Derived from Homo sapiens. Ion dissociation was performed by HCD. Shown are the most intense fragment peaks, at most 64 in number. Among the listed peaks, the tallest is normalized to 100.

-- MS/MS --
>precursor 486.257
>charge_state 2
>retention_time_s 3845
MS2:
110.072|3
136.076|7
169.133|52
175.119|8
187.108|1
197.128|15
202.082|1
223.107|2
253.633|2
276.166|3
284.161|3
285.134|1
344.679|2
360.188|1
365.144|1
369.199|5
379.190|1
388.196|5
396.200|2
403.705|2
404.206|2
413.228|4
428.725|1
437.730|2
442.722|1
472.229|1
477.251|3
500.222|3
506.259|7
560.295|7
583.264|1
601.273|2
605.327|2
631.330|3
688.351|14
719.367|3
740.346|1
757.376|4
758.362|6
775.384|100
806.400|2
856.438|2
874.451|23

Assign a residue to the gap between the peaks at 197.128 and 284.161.
A residue mass of 87.032, that of serine (S), matches the observed gap of 87.033.

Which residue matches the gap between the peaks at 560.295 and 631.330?
The spacing comes out at 71.035. That corresponds to alanine (A), residue mass 71.037.

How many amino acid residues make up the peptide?
Peptide length = 9 residues.

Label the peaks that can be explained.
175.119 -> y1, 276.166 -> y2, 413.228 -> y3, 560.295 -> y4, 631.330 -> y5, 688.351 -> y6, 344.679 -> y6++, 775.384 -> y7, 388.196 -> y7++, 874.451 -> y8, 437.730 -> y8++, 197.128 -> b2, 284.161 -> b3, 396.200 -> y3-NH3, 757.376 -> y7-H2O, 758.362 -> y7-NH3, 379.190 -> y7-H2O++, 856.438 -> y8-H2O, 428.725 -> y8-H2O++, 169.133 -> a2, 477.251 -> precursor-H2O++, 187.108 -> int. VS, 285.134 -> int. FH, 110.072 -> Imm-H

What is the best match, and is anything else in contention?
PVSGAFHTR
Probability correct: 99%